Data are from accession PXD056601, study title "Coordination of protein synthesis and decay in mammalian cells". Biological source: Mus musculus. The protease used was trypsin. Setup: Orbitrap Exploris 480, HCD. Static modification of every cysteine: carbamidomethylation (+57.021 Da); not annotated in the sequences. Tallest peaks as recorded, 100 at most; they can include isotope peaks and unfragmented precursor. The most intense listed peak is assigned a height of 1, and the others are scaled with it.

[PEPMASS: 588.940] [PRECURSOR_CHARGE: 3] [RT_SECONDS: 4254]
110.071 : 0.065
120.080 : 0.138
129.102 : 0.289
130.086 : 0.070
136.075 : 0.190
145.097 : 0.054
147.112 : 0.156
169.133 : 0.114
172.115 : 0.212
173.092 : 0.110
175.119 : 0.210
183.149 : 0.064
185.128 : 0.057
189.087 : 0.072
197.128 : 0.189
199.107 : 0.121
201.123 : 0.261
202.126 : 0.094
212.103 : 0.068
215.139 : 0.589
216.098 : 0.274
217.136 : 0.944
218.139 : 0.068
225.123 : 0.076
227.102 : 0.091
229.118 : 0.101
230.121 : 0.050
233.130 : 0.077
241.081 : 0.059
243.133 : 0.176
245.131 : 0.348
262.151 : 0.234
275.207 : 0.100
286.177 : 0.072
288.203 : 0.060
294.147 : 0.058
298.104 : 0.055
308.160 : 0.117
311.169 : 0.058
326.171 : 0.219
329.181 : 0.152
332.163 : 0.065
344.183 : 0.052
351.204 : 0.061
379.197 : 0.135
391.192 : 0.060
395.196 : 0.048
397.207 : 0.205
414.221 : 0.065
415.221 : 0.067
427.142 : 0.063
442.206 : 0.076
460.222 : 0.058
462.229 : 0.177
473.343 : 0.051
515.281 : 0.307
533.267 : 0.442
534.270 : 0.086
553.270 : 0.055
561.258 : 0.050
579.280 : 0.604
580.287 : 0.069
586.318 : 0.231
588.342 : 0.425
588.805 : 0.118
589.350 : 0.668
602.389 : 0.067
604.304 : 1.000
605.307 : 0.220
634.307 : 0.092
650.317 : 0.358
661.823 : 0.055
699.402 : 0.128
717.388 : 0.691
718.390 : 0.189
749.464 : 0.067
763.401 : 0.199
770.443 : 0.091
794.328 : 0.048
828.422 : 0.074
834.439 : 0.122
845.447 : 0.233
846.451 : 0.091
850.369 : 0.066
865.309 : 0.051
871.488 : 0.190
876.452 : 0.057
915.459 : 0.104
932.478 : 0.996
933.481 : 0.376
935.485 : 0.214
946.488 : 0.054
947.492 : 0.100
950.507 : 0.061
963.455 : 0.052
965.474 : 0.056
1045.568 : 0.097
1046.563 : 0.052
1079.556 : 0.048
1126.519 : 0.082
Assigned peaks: 136.075 = Imm-Y, 175.119 = y1, 189.087 = a2, 661.823 = y11²⁺, 850.369 = y7, 963.455 = y8, 1126.519 = y9
Candidate: SEPEPVYIDEGKMDR (prob. 0.90)
Monoisotopic mass: 1763.8036 Da
Explained intensity: 4%
Bonds covered: 5 of 14
Source protein: Signal transducing adapter molecule 2 (Stam2, O88811)
Residues: 285-299
Species: Mus musculus
Residues the ladder does not order: S1-E4, P5-V6, D9-D14
Likely interfering peptide: EITALAPSTM[Oxidation]K, charge 2, m/z 589.31; its peaks: 147.112 = y1, 243.133 = b2, 294.147 = y2, 344.183 = b3, 395.196 = y3, 415.221 = b4, 579.280 = y5, 650.317 = y6, 763.401 = y7, 834.439 = y8, 935.485 = y9